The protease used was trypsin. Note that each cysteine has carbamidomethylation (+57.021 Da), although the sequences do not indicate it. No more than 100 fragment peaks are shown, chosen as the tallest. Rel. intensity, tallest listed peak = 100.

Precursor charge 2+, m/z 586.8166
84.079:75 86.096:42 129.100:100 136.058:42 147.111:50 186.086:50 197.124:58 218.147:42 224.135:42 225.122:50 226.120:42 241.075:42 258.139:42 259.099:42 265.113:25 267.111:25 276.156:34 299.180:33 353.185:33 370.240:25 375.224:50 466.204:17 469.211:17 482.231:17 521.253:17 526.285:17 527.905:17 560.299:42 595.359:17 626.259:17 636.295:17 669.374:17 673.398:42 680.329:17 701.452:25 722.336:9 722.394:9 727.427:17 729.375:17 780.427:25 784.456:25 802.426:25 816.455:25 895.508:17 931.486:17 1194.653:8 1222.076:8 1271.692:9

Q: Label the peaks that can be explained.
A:
mz,ion
147.111,y1
276.156,y2
375.224,y3
560.299,y5
673.398,y6
802.426,y7
931.486,y8
129.100,y1-H2O
258.139,y2-H2O
224.135,b2-H2O
225.122,b2-NH3
353.185,b3-H2O
482.231,b4-H2O
84.079,imm K-NH3
86.096,imm L/I

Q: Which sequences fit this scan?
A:
1. QLEELGQVEK (prob. 99%)

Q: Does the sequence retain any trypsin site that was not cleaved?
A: No site was missed.